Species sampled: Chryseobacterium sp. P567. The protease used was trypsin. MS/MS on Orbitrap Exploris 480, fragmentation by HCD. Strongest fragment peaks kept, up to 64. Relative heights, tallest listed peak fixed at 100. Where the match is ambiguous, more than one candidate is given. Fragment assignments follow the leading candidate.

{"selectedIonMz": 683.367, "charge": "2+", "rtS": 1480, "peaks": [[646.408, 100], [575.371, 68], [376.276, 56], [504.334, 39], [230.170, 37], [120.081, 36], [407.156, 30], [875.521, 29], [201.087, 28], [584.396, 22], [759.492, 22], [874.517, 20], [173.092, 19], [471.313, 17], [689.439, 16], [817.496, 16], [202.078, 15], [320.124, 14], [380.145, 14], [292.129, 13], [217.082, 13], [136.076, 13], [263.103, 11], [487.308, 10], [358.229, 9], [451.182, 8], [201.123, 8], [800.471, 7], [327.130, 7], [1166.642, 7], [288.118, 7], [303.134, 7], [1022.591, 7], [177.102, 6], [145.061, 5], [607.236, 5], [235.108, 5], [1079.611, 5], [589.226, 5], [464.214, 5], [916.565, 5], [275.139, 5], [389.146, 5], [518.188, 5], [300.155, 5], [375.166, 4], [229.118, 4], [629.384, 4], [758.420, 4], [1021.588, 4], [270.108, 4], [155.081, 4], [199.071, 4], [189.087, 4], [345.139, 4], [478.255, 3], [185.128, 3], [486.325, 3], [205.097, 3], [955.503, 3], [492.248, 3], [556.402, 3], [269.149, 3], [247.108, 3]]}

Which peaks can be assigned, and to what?
376.276 y1; 504.334 y2; 575.371 y3; 646.408 y4; 759.492 y5; 874.517 y6; 1021.588 y7; 201.087 b2; 288.118 b3; 345.139 b4; 607.236 b6; 486.325 y2-H2O; 487.308 y2-NH3; 629.384 y4-NH3; 270.108 b3-H2O; 327.130 b4-H2O; 589.226 b6-H2O; 173.092 a2; 145.061 int. SG; 177.102 int. GF-CO; 185.128 int. IA; 189.087 int. ES-CO; 199.071 int. ES-H2O; 201.123 int. DI-CO; 205.097 int. GF; 217.082 int. ES; 229.118 int. DI; 235.108 int. FD-CO; 263.103 int. FD; 292.129 int. SGF; 300.155 int. DIA; 320.124 int. GFD; 407.156 int. SGFD; 120.081 imm. F; 230.170 cleaved tag

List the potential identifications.
AESGFDIAAQK(tmt)
Conf.: secure
Not ruled out: nothing close

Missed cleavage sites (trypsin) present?
No.

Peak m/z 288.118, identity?
m/z 288.118 is labelled b3, which refers to the first 3 residues (AES), charge 1+.

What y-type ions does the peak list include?
y1, y2, y3, y4, y5, y6 and y7.

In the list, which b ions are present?
b2, b3, b4 and b6.